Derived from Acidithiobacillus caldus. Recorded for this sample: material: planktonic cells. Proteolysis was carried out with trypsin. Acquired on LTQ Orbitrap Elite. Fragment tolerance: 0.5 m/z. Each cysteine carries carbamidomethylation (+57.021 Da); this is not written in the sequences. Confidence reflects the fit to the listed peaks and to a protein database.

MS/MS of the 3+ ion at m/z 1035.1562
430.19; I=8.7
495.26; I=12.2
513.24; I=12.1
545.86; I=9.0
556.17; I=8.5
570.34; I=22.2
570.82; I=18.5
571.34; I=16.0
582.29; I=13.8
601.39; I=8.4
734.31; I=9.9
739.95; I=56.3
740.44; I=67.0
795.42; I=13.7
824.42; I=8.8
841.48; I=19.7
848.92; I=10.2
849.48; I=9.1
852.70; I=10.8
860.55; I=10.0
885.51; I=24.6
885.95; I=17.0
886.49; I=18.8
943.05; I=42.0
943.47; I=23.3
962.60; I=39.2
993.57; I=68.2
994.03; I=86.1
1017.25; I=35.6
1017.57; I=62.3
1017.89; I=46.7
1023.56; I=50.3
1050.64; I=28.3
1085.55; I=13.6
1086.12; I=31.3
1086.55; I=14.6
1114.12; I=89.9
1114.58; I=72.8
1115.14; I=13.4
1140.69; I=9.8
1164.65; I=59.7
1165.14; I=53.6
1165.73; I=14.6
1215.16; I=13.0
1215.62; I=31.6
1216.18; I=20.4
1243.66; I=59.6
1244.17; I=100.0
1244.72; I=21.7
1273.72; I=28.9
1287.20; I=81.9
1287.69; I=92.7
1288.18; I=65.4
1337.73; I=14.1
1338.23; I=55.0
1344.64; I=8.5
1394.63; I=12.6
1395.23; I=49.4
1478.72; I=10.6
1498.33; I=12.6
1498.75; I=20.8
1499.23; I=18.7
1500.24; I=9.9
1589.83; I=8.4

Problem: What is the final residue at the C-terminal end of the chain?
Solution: Residue: arginine (R).

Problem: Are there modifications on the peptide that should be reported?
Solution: No, none.

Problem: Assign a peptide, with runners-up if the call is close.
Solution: EWNTSGTTGALTDYQPYGAKPSGVWFNR (prob. 99%)

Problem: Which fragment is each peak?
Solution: b3+ = 430.19 | b4-H2O+ = 513.24 | y9++ = 545.86 | y13++ = 739.95 | y15++ = 885.51 | y16++ = 943.05 | y8+ = 962.60 | y17++ = 993.57 | y19++ = 1085.55 | y20++ = 1114.12 | y21++ = 1164.65 | y22++ = 1215.16 | y23++ = 1243.66 | y24++ = 1287.20 | y25++ = 1337.73 | y26++ = 1394.63 | y13+ = 1478.72 | y14-NH3+ = 1589.83

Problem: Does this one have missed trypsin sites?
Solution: None.

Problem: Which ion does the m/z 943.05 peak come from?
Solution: The identity of the m/z 943.05 peak is y16++: the last 16 residues (DYQPYGAKPSGVWFNR), charge 2+.

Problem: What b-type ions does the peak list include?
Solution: b3.